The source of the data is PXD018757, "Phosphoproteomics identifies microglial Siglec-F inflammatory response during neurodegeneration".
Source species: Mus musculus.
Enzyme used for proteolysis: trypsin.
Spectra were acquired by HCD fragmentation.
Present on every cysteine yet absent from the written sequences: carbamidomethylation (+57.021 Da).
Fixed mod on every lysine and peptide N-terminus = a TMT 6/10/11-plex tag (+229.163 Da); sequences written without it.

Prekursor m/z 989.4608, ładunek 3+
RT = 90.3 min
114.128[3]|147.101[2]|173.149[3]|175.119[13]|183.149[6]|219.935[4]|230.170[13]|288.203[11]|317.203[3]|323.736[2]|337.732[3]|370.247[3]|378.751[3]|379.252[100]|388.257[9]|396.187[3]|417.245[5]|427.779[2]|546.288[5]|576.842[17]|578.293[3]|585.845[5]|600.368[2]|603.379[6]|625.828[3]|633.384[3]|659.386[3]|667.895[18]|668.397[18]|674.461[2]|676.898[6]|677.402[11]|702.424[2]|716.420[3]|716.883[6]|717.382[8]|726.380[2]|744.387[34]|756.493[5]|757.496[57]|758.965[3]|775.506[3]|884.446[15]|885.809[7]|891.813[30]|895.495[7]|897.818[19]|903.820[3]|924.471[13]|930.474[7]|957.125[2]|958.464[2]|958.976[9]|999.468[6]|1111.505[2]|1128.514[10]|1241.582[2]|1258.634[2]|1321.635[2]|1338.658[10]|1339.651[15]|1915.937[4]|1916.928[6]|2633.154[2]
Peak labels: y1 +R = 175.119, y2 +L = 288.203, y3 +E = 417.245, y4 +E = 546.288, y6 +PT = 744.387, b1 +S = 317.203, b2 +K = 674.461, b2^2 = 337.732, b7^2 = 625.828, y6-H2O = 726.380, y8-H3PO4 = 884.446, y9-H3PO4 = 999.468, y10-H3PO4 = 1128.514, y12-H3PO4 = 1338.658, y20-NH3 = 2633.154, b3-H3PO4 = 757.496, b3-H3PO4^2 = 379.252, b4-H3PO4^2 = 427.779, b7-H3PO4^2 = 576.842, b8-H3PO4^2 = 633.384, b9-H3PO4^2 = 716.883, int PPSN = 396.187, intact tag = 230.170, b9-H3PO4^2 isotope = 717.382, y12-H3PO4 isotope = 1339.651
Top hit: SKT(+79.97)PPSNLS(+79.97)PIEDAS(+79.97)PTEELR
Chance of being right: 0.80
Close rivals: SKTPPS(+79.97)NLS(+79.97)PIEDAS(+79.97)PTEELR (0.15)
Too few site-determining ions to place the modification firmly.